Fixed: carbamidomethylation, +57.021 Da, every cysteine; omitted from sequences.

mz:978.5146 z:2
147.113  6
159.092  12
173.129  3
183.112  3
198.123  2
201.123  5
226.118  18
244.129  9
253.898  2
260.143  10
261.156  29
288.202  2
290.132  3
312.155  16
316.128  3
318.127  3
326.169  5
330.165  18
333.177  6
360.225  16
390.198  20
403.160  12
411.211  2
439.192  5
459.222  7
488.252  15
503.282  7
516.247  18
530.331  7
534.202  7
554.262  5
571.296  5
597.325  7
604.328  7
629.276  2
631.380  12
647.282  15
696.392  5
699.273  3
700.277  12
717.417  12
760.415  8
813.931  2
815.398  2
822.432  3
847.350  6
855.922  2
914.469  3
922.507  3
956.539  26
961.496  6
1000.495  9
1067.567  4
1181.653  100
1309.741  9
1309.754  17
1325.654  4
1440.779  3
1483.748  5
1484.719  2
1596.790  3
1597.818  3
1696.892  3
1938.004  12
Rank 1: LSEWMKPQPVETGIVNK
Confidence: confident
PTMs: none
Precursor mass error: -2.0 ppm
Bonds covered: 13 of 16
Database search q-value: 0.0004
Protein: Aldehyde dehydrogenase domain-containing protein (NEMVEDRAFT_v1g170078, A7SFM8)
Location: 82-98
Protein's organism: Nematostella vectensis
Residues the ladder does not order: L1-S2, P7-Q8, P9-V10
Marked peaks:
147.113  6 (y1)
159.092  12 (W immonium)
173.129  3 (a2)
183.112  3 (b2-H2O)
198.123  2 (int. PQ-CO)
201.123  5 (b2)
226.118  18 (int. PQ)
244.129  9 (y2-NH3)
253.898  2 (?)
260.143  10 (int. MK)
261.156  29 (y2)
288.202  2 (?)
290.132  3 (int. WM-CO)
312.155  16 (b3-H2O)
316.128  3 (int. EW)
318.127  3 (int. WM)
326.169  5 (int. PVE)
330.165  18 (b3)
333.177  6 (?)
360.225  16 (y3)
390.198  20 (?)
403.160  12 (int. SEW)
411.211  2 (?)
439.192  5 (?)
459.222  7 (?)
488.252  15 (a4)
503.282  7 (?)
516.247  18 (b4)
530.331  7 (y5)
534.202  7 (int. SEWM)
554.262  5 (?)
571.296  5 (?)
597.325  7 (int. PVETGI)
604.328  7 (?)
629.276  2 (b5-H2O)
631.380  12 (y6)
647.282  15 (b5)
696.392  5 (?)
699.273  3 (?)
700.277  12 (?)
717.417  12 (?)
760.415  8 (y7)
813.931  2 (y14++)
815.398  2 (?)
822.432  3 (?)
847.350  6 (?)
855.922  2 (?)
914.469  3 (?)
922.507  3 (?)
956.539  26 (y9)
961.496  6 (?)
1000.495  9 (b8)
1067.567  4 (y10-NH3)
1181.653  100 (y11)
1309.741  9 (y12)
1309.754  17 (?)
1325.654  4 (b11)
1440.779  3 (y13)
1483.748  5 (b13)
1484.719  2 (?)
1596.790  3 (b14)
1597.818  3 (?)
1696.892  3 (?)
1938.004  12 (?)

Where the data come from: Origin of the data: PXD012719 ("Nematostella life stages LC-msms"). The biological material was derived from Nematostella vectensis. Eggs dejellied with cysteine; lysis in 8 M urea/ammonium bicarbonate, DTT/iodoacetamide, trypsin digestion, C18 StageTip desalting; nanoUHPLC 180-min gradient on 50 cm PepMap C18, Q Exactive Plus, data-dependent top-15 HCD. Digestion enzyme: trypsin. Peaks come from MaxQuant's processed lists, in which most multiply charged fragments are given as 1+.